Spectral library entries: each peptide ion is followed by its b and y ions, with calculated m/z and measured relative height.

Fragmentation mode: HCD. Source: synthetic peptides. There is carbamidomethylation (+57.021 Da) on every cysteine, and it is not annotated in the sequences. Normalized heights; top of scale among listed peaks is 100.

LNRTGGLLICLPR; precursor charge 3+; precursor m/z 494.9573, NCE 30
-----
pico 175.12 intens. 4 y1
pico 228.13 intens. 2 b2
pico 272.17 intens. 13 y2
pico 273.15 intens. 5 y4(2+)
pico 329.69 intens. 10 y5(2+)
pico 356.71 intens. 3 b7(2+)
pico 384.24 intens. 2 b3
pico 385.26 intens. 15 y3
pico 413.25 intens. 2 b8(2+)
pico 545.29 intens. 100 y4
pico 599.33 intens. 17 b6
pico 628.37 intens. 2 y11(2+)
pico 658.37 intens. 59 y5
pico 685.39 intens. 9 y12(2+)
pico 712.41 intens. 60 b7
pico 771.45 intens. 11 y6
pico 825.49 intens. 54 b8
pico 938.58 intens. 6 b9
-----

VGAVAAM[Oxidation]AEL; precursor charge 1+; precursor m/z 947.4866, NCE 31
-----
pico 157.10 intens. 6 b2
pico 228.13 intens. 100 b3
pico 261.14 intens. 8 y2
pico 327.20 intens. 38 b4
pico 332.18 intens. 27 y3
pico 398.24 intens. 69 b5
pico 469.28 intens. 70 b6
pico 479.22 intens. 53 y4
pico 550.25 intens. 33 y5
pico 616.31 intens. 67 b7
pico 621.29 intens. 15 y6
pico 687.35 intens. 52 b8
pico 720.36 intens. 8 y7
pico 816.39 intens. 35 b9
-----

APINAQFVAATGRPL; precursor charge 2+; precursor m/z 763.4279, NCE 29
-----
pico 169.10 intens. 60 b2
pico 229.15 intens. 18 y2
pico 282.18 intens. 21 b3
pico 385.26 intens. 3 y3
pico 396.22 intens. 52 b4
pico 442.28 intens. 24 y4
pico 467.26 intens. 39 b5
pico 530.30 intens. 2 y10(2+)
pico 543.32 intens. 32 y5
pico 595.32 intens. 23 b6
pico 614.36 intens. 50 y6
pico 649.35 intens. 16 b13(2+)
pico 685.40 intens. 100 y7
pico 697.88 intens. 2 b14(2+)
pico 727.91 intens. 33 y14(2+)
pico 742.39 intens. 14 b7
pico 784.47 intens. 80 y8
pico 841.46 intens. 13 b8
pico 912.49 intens. 7 b9
pico 931.54 intens. 98 y9
pico 983.53 intens. 3 b10
pico 1059.59 intens. 79 y10
pico 1084.58 intens. 2 b11
pico 1130.63 intens. 59 y11
pico 1244.67 intens. 90 y12
pico 1297.70 intens. 6 b13
pico 1357.76 intens. 28 y13
pico 1454.81 intens. 2 y14
-----

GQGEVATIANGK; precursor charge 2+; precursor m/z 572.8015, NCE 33
-----
pico 147.11 intens. 16 y1
pico 186.09 intens. 72 b2
pico 204.13 intens. 19 y2
pico 243.11 intens. 28 b3
pico 318.18 intens. 37 y3
pico 389.21 intens. 53 y4
pico 502.30 intens. 25 y5
pico 603.35 intens. 58 y6
pico 674.38 intens. 100 y7
pico 773.45 intens. 61 y8
pico 902.49 intens. 14 y9
pico 959.52 intens. 81 y10
-----

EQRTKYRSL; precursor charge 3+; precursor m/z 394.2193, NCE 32
-----
pico 132.10 intens. 8 y1
pico 219.13 intens. 5 y2
pico 322.18 intens. 2 b5(2+)
pico 333.70 intens. 2 y5(2+)
pico 375.24 intens. 22 y3
pico 384.22 intens. 1 y6(2+)
pico 414.21 intens. 4 b3
pico 462.27 intens. 16 y7(2+)
pico 481.76 intens. 5 b7(2+)
pico 515.26 intens. 3 b4
pico 525.28 intens. 22 b8(2+)
pico 526.30 intens. 32 y8(2+)
pico 538.30 intens. 100 y4
pico 666.39 intens. 12 y5
pico 767.44 intens. 5 y6
-----

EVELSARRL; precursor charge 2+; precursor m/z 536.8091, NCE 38
-----
pico 132.10 intens. 15 y1
pico 229.12 intens. 57 b2
pico 258.17 intens. 4 y4(2+)
pico 288.20 intens. 23 y2
pico 301.69 intens. 32 y5(2+)
pico 358.16 intens. 25 b3
pico 358.23 intens. 53 y6(2+)
pico 422.75 intens. 13 y7(2+)
pico 471.26 intens. 100 b8(2+)
pico 472.29 intens. 45 y8(2+)
pico 515.34 intens. 4 y4
pico 602.37 intens. 19 y5
pico 715.46 intens. 11 y6
pico 844.50 intens. 17 y7
-----

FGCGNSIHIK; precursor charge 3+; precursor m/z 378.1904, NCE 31
-----
pico 147.11 intens. 88 y1
pico 199.13 intens. 8 y3(2+)
pico 205.10 intens. 30 b2
pico 260.20 intens. 55 y2
pico 299.19 intens. 3 y5(2+)
pico 365.13 intens. 11 b3
pico 384.72 intens. 3 y7(2+)
pico 397.26 intens. 93 y3
pico 464.74 intens. 18 y8(2+)
pico 493.25 intens. 3 y9(2+)
pico 510.34 intens. 18 y4
pico 536.19 intens. 6 b5
pico 597.37 intens. 46 y5
pico 623.22 intens. 2 b6
pico 711.41 intens. 22 y6
pico 768.44 intens. 100 y7
-----

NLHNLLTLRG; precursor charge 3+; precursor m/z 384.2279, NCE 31
-----
pico 223.64 intens. 1 y4(2+)
pico 228.13 intens. 1 b2
pico 232.14 intens. 6 y2
pico 240.12 intens. 1 b4(2+)
pico 345.22 intens. 22 y3
pico 365.19 intens. 14 b3
pico 446.27 intens. 100 y4
pico 460.27 intens. 3 b8(2+)
pico 462.27 intens. 4 y8(2+)
pico 479.24 intens. 21 b4
pico 559.36 intens. 13 y5
pico 592.32 intens. 18 b5
pico 672.44 intens. 3 y6
pico 786.48 intens. 5 y7
-----